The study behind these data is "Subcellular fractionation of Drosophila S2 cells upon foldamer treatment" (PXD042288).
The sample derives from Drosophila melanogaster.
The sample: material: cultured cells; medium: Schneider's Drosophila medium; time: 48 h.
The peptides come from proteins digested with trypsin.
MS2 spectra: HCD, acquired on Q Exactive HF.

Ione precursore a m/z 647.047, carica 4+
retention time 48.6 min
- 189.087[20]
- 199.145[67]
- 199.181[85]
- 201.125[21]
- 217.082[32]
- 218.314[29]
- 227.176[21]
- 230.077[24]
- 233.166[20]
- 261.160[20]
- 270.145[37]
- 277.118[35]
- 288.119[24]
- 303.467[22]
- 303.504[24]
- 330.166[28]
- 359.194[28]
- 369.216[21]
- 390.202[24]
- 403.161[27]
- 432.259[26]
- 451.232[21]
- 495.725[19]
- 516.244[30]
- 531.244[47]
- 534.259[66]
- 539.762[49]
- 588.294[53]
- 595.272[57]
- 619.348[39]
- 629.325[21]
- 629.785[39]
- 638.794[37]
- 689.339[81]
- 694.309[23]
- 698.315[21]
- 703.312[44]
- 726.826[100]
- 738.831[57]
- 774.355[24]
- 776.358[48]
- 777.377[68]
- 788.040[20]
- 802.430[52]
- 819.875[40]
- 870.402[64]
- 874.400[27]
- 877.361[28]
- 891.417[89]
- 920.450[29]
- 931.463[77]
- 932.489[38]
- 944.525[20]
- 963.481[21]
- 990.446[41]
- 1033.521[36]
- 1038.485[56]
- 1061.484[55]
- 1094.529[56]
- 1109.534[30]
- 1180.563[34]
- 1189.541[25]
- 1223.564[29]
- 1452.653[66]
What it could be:
1) FPHHDNELAQSEAAFNESEWVK	99%
PTMs: none; Calculated monoisotopic mass: 2584.1619 Da; Cleavages seen: 11 of 21; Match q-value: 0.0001; Protein's organism: Drosophila melanogaster; Measured neutral mass: 2584.159 Da
Fragment assignments:
mz,ion
432.259,y3
777.377,y6
891.417,y7
1038.485,y8
1109.534,y9
1180.563,y10
877.361,b7
990.446,b8
495.725,b8++
1061.484,b9
531.244,b9++
1189.541,b10
595.272,b10++
638.794,b11++
703.312,b12++
738.831,b13++
774.355,b14++
874.400,y7-NH3
629.785,b11-H2O++
694.309,b12-H2O++
288.119,internal-SEA
403.161,internal-SEW